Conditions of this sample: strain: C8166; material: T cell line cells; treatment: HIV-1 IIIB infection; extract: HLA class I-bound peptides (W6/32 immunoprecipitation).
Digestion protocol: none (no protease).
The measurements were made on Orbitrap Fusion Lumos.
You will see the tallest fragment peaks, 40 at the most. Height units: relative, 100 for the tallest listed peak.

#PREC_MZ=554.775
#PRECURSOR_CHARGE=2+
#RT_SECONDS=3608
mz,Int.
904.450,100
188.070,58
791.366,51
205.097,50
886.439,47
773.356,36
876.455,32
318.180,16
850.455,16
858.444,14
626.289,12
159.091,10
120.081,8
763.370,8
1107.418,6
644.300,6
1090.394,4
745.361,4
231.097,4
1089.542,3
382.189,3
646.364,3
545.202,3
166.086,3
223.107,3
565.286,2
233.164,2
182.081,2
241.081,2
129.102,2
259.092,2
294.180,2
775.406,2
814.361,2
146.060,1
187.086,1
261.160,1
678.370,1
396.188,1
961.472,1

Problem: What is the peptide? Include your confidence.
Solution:
- EEGRTAFLW (0.99)

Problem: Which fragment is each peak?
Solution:
| m/z | ion |
|---|---|
| 120.081 | immonium F |
| 159.091 | immonium W |
| 187.086 | y(1)-H2O+ |
| 205.097 | y(1)+ |
| 231.097 | a(2)+ |
| 233.164 | internal FL-CO |
| 241.081 | b(2)-H2O+ |
| 259.092 | b(2)+ |
| 261.160 | internal FL |
| 318.180 | y(2)+ |
| 396.188 | b(7)++ |
| 626.289 | b(6)-H2O+ |
| 644.300 | b(6)+ |
| 763.370 | a(7)+ |
| 773.356 | b(7)-H2O+ |
| 791.366 | b(7)+ |
| 850.455 | y(7)+ |
| 876.455 | a(8)+ |
| 886.439 | b(8)-H2O+ |
| 904.450 | b(8)+ |

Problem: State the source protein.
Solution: Tripartite motif-containing protein 43 (TRIM43, Q96BQ3), residues 160 to 168.